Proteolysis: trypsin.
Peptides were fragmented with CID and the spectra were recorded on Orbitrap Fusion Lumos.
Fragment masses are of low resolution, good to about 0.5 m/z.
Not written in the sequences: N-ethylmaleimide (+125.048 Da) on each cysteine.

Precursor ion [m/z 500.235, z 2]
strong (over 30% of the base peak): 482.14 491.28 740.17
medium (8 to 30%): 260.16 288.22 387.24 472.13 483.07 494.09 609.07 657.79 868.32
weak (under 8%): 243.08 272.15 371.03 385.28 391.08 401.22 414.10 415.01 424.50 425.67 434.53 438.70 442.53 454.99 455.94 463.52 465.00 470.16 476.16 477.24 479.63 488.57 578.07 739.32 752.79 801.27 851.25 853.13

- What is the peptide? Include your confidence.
  MQMDYAIK - firm

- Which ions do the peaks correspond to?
  260.16: y2 or b2
391.08: b3
476.16: y4-H2O
491.28: precursor-H2O^2
494.09: y4
609.07: y5
740.17: y6 or b6
851.25: y7-NH3
853.13: b7
868.32: y7

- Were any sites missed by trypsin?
  No site was missed.

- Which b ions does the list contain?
  b3 and b7.

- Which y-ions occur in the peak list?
  y4, y5 and y7.